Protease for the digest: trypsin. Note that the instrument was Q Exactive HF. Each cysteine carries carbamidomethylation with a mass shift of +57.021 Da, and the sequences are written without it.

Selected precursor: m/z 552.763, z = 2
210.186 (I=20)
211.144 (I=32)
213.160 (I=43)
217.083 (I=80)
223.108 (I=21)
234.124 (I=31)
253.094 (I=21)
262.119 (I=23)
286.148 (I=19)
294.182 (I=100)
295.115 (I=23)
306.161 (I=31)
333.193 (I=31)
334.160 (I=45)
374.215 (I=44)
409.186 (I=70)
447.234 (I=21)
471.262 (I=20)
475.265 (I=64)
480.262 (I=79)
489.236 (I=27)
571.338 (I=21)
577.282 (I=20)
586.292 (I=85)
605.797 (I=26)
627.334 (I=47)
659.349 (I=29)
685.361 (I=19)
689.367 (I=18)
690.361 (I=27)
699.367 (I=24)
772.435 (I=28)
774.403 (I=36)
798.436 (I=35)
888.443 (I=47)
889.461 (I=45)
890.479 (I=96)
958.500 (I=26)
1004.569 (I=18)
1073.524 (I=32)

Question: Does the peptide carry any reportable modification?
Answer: Negative.

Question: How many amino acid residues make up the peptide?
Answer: Residue count: 8.

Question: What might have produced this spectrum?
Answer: SENFFWFK, 99%

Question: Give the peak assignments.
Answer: 217.08 (b2); 294.18 (y2); 409.19 (internal NFF); 480.26 (y3); 627.33 (y4); 774.40 (y5); 888.44 (y6)

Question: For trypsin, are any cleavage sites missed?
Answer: None present.

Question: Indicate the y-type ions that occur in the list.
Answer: y2, y3, y4, y5 and y6.

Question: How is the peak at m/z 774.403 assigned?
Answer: That's y5 at m/z 774.403, in other words the last 5 residues (FFWFK), charge 1+.